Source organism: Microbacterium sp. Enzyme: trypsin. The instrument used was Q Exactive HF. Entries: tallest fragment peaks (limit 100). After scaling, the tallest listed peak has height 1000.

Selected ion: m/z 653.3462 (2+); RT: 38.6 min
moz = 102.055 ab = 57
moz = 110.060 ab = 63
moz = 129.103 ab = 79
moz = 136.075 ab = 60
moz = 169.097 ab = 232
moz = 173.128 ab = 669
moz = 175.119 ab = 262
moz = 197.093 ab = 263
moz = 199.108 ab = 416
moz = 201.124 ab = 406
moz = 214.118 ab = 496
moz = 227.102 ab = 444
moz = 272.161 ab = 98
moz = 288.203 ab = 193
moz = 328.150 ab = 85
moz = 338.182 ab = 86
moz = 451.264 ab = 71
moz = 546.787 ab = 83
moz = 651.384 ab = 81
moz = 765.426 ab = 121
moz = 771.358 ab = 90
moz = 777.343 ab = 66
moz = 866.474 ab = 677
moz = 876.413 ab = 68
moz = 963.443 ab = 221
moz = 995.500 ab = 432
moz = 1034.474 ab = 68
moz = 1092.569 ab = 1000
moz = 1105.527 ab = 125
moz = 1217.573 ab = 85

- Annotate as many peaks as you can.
  175.119 = y1 | 338.182 = y2 | 451.264 = y3 | 651.384 = y5 | 765.426 = y6 | 866.474 = y7 | 1092.569 = y9 | 546.787 = y9++ | 214.118 = b2 | 197.093 = b2-NH3 | 173.128 = internal-SL-CO | 199.108 = internal-PE-CO | 201.124 = internal-SL | 227.102 = internal-PE | 328.150 = internal-PET | 102.055 = immonium E | 136.075 = immonium Y

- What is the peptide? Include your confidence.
    VNPETNSLLYR - 99%